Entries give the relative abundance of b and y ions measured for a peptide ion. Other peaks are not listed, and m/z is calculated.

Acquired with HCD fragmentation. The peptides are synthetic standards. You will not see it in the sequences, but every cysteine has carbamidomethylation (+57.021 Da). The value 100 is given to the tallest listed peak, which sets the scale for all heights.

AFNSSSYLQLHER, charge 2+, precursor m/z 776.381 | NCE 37
175.12, 58 (y1+)
219.11, 65 (b2+)
304.16, 31 (y2+)
333.16, 17 (b3+)
420.19, 8 (b4+)
441.22, 58 (y3+)
479.76, 3 (y7++)
523.27, 3 (y8++)
554.30, 61 (y4+)
610.31, 4 (y10++)
682.36, 74 (y5+)
795.45, 83 (y6+)
958.51, 65 (y7+)
1045.54, 100 (y8+)
1132.57, 83 (y9+)
1219.61, 75 (y10+)
1333.65, 56 (y11+)

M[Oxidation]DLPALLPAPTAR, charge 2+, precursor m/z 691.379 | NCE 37
175.12, 8 (y1+)
246.16, 2 (y2+)
263.07, 70 (b2+)
376.15, 62 (b3+)
444.26, 8 (y4+)
473.21, 2 (b4+)
515.29, 3 (y5+)
544.24, 5 (b5+)
612.35, 89 (y6+)
657.33, 4 (b6+)
725.43, 23 (y7+)
838.51, 14 (y8+)
909.55, 9 (y9+)
1006.60, 100 (y10+)
1119.69, 3 (y11+)

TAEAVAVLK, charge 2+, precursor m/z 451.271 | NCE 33
147.11, 27 (y1+)
173.09, 100 (b2+)
260.20, 47 (y2+)
265.19, 2 (y5++)
302.13, 14 (b3+)
359.27, 26 (y3+)
373.17, 5 (b4+)
430.30, 42 (y4+)
472.24, 1 (b5+)
529.37, 25 (y5+)
543.28, 2 (b6+)
600.41, 55 (y6+)
729.45, 79 (y7+)
800.49, 19 (y8+)

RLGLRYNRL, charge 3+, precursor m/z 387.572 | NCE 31
132.10, 50 (y1+)
270.19, 14 (b2+)
298.70, 26 (b5++)
327.21, 70 (b3+)
380.23, 9 (b6++)
402.25, 32 (y3+)
437.26, 32 (b7++)
440.30, 37 (b4+)
446.26, 100 (y7++)
502.80, 42 (y8++)
565.31, 48 (y4+)

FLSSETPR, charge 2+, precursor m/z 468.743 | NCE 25
261.16, 23 (b2+)
272.17, 2 (y2+)
338.67, 1 (y6++)
348.19, 3 (b3+)
373.22, 4 (y3+)
395.21, 1 (y7++)
502.26, 4 (y4+)
589.29, 11 (y5+)
676.33, 100 (y6+)
789.41, 7 (y7+)

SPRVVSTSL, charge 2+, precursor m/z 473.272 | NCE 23
132.10, 47 (y1+)
219.13, 87 (y2+)
313.68, 3 (b6++)
320.18, 7 (y3+)
341.19, 3 (b3+)
364.21, 5 (b7++)
407.21, 8 (y4+)
407.72, 13 (b8++)
440.26, 4 (b4+)
506.28, 2 (y5+)
539.33, 44 (b5+)
626.36, 31 (b6+)
727.41, 100 (b7+)
761.45, 3 (y7+)
814.44, 93 (b8+)

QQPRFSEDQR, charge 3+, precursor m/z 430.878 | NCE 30
175.12, 9 (y1+)
257.12, 2 (b2+)
303.18, 84 (y2+)
418.20, 10 (y3+)
469.23, 4 (y7++)
517.75, 100 (y8++)
547.25, 7 (y4+)
558.76, 1 (b9++)
581.78, 5 (y9++)
634.28, 6 (y5+)
781.35, 6 (y6+)

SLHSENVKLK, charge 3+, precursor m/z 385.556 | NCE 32
147.11, 100 (y1+)
201.12, 19 (b2+)
260.20, 91 (y2+)
338.18, 50 (b3+)
388.29, 69 (y3+)
409.24, 19 (y7++)
425.21, 19 (b4+)
477.77, 59 (y8++)
487.36, 31 (y4+)
554.26, 16 (b5+)
601.40, 25 (y5+)
668.30, 22 (b6+)
730.45, 9 (y6+)
767.37, 6 (b7+)
817.48, 28 (y7+)

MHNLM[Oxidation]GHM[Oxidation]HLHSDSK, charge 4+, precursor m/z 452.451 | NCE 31
147.11, 15 (y1+)
234.14, 100 (y2+)
269.11, 65 (b2+)
287.14, 12 (y5++)
343.68, 4 (y6++)
349.17, 6 (y3+)
383.15, 11 (b3+)
388.85, 1 (y10+++)
412.21, 3 (y7++)
419.18, 6 (b7++)
436.20, 28 (y4+)
437.86, 4 (y11+++)
475.55, 5 (y12+++)
485.72, 5 (y8++)
486.88, 2 (b12+++)
496.23, 14 (b4+)
525.22, 15 (b13+++)
554.25, 11 (y9++)
559.25, 15 (y14+++)
561.23, 11 (b9++)
573.26, 23 (y5+)
582.76, 10 (y10++)
617.77, 2 (b10++)
656.28, 7 (y11++)
686.35, 6 (y6+)
823.41, 6 (y7+)

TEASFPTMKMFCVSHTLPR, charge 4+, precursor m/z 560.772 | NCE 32
175.12, 8 (y1+)
231.10, 82 (b2+)
272.17, 15 (y2+)
302.13, 7 (b3+)
312.18, 10 (y5++)
355.70, 9 (y6++)
385.26, 11 (y3+)
459.24, 2 (y11+++)
485.25, 5 (y8++)
486.30, 28 (y4+)
497.24, 2 (b9++)
536.60, 7 (y13+++)
558.78, 9 (y9++)
568.95, 100 (y14+++)
617.97, 26 (y15+++)
623.36, 18 (y5+)
624.30, 17 (y10++)
646.98, 11 (y16+++)
670.66, 29 (y17+++)
688.35, 25 (y11++)
710.39, 32 (y6+)
713.68, 2 (y18+++)
753.87, 18 (y12++)
804.40, 17 (y13++)
852.92, 78 (y14++)
926.46, 7 (y15++)
969.49, 13 (y8+)
1116.56, 15 (y9+)
1247.60, 9 (y10+)